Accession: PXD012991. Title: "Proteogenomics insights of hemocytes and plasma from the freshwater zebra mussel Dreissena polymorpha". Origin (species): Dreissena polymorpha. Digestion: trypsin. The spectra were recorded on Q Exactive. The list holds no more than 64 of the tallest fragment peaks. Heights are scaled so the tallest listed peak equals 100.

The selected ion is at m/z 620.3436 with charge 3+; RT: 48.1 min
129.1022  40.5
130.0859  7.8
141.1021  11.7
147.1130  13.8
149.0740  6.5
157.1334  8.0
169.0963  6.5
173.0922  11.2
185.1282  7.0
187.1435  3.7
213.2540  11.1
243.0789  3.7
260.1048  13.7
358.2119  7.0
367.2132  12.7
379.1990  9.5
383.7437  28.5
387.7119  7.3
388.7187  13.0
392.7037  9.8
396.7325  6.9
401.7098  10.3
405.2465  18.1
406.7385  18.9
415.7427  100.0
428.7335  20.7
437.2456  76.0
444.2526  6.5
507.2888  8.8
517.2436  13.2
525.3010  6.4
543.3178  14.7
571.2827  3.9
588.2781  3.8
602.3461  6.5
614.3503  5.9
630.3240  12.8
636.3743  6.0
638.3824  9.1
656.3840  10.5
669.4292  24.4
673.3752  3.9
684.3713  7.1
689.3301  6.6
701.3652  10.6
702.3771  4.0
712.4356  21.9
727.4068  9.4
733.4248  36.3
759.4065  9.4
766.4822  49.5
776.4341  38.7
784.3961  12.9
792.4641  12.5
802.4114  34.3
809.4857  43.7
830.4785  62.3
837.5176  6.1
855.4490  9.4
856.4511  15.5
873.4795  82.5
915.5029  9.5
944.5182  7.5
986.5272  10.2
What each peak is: 147.1130 (y1) | 776.4341 (y6) | 388.7187 (y6^2) | 873.4795 (y7) | 437.2456 (y7^2) | 944.5182 (y8) | 260.1048 (b2) | 517.2436 (b4) | 630.3240 (b5) | 802.4114 (b7) | 401.7098 (b7^2) | 915.5029 (b8) | 986.5272 (b9) | 129.1022 (y1-18) | 130.0859 (y1-17) | 712.4356 (y6-64) | 759.4065 (y6-17) | 809.4857 (y7-64) | 856.4511 (y7-17) | 405.2465 (y7-64^2) | 428.7335 (y7-17^2) | 727.4068 (y13-18^2) | 243.0789 (b2-17) | 784.3961 (b7-18) | 392.7037 (b7-18^2) | 614.3503 (precursor-18^3)
Best candidate: MQKEITALAPPTM(ox)K(carb)IK
Confidence: probable
Not ruled out: nothing close
Calculated monoisotopic mass: 1858.0056 Da | Bond coverage: 8 of 15 | Residues the ladder does not order: M1-Q2, K3-E4, T6-A7, P11-I15